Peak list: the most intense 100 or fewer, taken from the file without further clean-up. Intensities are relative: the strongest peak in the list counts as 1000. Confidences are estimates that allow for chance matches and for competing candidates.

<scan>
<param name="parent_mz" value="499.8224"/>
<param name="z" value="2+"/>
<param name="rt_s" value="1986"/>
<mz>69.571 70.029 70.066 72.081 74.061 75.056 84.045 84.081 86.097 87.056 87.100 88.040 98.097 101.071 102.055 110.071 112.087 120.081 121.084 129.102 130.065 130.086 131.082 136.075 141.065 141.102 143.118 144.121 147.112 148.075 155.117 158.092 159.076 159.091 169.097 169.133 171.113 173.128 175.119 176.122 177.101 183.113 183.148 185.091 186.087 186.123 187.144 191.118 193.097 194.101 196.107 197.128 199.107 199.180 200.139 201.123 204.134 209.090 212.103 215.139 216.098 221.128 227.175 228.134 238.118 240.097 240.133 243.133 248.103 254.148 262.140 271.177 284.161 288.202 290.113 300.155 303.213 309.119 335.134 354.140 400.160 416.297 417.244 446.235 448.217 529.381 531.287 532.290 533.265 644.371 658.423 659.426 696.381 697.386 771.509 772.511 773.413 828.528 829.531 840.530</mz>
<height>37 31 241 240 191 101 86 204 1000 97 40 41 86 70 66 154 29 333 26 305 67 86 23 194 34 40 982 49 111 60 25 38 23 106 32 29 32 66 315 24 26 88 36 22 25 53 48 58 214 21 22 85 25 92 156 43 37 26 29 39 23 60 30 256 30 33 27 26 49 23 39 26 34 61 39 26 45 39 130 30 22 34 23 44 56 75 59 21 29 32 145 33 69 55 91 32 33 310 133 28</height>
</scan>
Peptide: (+57.02)-IGIEIIKR
Match probability: 0.85
Next best: none of these 0.15
Modifications: carbamidomethylation on the N-terminus | Calculated monoisotopic mass: 997.6284 Da | Precursor mass error: +1.8 ppm | Protein: 60 kDa heat shock protein, mitochondrial (HSPD1, P10809) | Species: Homo sapiens | Order not shown by the fragments: none
Ion assignments:
175.12 → y1
303.21 → y2
416.30 → y3
529.38 → y4
658.42 → y5
771.51 → y6
828.53 → y7
171.11 → b1
228.13 → b2
158.09 → y1-17
143.12 → a1
200.14 → a2
300.16 → internal GIE
84.05 → imm. E-18
84.08 → imm. K-17
86.10 → imm. L/I
102.06 → imm. E
112.09 → imm. R-17
87.10 → imm. L/I 13C
144.12 → a1 13C
176.12 → y1 13C
659.43 → y5 13C
772.51 → y6 13C
829.53 → y7 13C

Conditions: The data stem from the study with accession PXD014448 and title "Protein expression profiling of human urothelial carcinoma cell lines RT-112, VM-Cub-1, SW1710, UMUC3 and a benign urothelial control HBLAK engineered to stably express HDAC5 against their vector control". Sample organism: Homo sapiens. Conditions of this sample: strain: RT-112; material: cultured cells; genotype: HDAC5 overexpression (lentiviral); health: urothelial carcinoma; medium: DMEM GlutaMAX with 10% fetal calf serum. The protease here was trypsin. Instrument = Q Exactive; fragmentation = HCD.